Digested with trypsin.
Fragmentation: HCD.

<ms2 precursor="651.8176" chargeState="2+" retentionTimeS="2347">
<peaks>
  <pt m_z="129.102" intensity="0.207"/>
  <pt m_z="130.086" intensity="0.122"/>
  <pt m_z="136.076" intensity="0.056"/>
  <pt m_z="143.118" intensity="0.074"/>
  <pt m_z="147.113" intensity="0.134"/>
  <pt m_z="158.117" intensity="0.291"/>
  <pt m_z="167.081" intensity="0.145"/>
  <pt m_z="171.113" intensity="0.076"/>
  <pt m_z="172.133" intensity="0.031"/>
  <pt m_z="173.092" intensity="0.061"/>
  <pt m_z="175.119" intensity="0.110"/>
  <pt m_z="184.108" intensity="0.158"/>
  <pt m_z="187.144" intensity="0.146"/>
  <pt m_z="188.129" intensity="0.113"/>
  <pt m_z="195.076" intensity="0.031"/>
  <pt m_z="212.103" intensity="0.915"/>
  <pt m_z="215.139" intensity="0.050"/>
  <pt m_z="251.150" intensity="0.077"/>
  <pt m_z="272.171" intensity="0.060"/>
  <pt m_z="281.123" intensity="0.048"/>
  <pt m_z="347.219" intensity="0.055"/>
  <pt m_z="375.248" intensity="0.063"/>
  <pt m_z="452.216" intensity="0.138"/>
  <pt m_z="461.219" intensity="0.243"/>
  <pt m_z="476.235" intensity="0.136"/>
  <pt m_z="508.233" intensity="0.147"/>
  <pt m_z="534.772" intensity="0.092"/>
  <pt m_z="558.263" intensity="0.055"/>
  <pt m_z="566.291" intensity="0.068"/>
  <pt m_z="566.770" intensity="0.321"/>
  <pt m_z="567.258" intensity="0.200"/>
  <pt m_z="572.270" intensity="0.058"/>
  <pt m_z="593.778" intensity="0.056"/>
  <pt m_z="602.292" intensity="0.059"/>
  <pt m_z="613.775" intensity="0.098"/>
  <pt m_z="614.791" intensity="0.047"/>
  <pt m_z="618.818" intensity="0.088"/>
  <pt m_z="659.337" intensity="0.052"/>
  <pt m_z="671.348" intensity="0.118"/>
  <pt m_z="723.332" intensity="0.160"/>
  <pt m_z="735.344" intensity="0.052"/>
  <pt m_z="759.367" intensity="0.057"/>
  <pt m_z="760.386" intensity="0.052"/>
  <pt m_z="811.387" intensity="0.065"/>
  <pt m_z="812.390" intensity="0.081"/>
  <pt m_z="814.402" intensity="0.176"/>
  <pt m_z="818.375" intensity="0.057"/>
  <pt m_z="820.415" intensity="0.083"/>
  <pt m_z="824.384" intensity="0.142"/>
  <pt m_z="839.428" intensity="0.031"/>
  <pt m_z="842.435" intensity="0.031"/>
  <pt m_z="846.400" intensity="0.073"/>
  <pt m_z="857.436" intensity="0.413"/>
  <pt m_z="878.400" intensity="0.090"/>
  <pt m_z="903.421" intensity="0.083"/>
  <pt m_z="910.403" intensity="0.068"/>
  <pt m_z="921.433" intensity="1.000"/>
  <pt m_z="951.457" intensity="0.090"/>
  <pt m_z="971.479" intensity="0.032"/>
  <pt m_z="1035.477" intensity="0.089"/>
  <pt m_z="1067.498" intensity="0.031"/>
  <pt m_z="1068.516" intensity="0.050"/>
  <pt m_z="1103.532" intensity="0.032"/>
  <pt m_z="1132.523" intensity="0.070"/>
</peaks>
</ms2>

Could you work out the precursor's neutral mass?
A neutral mass of 1301.621 Da follows from (m/z − 1.00728) × 2.

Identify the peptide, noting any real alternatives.
VAPNPTGVDSAM(ox)K, probability 99%

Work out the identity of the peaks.
129.102 is y1-H2O, 130.086 is y1-NH3, 143.118 is a2, 147.113 is y1, 171.113 is b2, 452.216 is y4, 461.219 is y9++, 534.772 is y11-CH4SO++, 566.291 is PNPTGV internal, 566.770 is y11++, 593.778 is y12-NH3++, 602.292 is y12++, 659.337 is y7-CH4SO, 723.332 is y7, 760.386 is y8-CH4SO, 824.384 is y8, 857.436 is y9-CH4SO, 903.421 is y9-H2O, 921.433 is y9, 971.479 is y10-CH4SO, 1035.477 is y10, 1132.523 is y11

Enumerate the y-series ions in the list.
y1, y4, y7, y8, y9, y10, y11 and y12.

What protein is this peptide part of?
Epidermal growth factor-like protein 7 (EGFL7, Q9UHF1), residues 185 to 197.

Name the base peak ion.
m/z 921.433 is labelled y9, which refers to the last 9 residues (PTGVDSAMK), charge 1+.

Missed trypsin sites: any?
It has none.